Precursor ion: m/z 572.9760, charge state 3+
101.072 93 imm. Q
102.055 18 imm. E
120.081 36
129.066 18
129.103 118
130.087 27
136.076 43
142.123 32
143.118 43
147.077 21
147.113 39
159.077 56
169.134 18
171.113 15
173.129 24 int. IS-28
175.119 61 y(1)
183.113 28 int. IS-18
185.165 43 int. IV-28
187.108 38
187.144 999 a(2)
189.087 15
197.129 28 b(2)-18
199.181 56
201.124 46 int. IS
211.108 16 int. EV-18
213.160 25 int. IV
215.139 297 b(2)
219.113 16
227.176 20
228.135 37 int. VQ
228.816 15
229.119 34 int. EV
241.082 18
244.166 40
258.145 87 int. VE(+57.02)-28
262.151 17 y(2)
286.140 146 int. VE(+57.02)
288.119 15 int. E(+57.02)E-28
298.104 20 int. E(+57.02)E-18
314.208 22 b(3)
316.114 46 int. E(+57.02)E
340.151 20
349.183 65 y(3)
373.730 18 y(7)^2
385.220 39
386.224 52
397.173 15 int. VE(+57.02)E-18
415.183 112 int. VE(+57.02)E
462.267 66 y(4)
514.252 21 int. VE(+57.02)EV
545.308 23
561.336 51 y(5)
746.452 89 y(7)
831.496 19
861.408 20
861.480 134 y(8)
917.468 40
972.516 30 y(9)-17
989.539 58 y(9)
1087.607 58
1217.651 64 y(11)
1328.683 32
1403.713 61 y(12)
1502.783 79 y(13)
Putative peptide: TIVE(+57.02)EVQDGKVISSR
Certainty: fairly confident
Competing matches: TIVEE(+57.02)VQDGKVISSR [doubtful]
These differ only in where the modification sits.
Elemental formula: C72H125N21O27
Calculated monoisotopic mass: 1715.9054 Da
Mass error: +0.5 ppm
Explained intensity: 75%
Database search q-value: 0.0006
Observed mass: 1715.906 Da
Residues the ladder does not order: T1-I2, E5-V6, G9-K10

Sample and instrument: The sample comes from Mus musculus. Digested with trypsin. Mass spectrometer used: Q Exactive HF. Peaks come from MaxQuant's processed lists, in which most multiply charged fragments are given as 1+.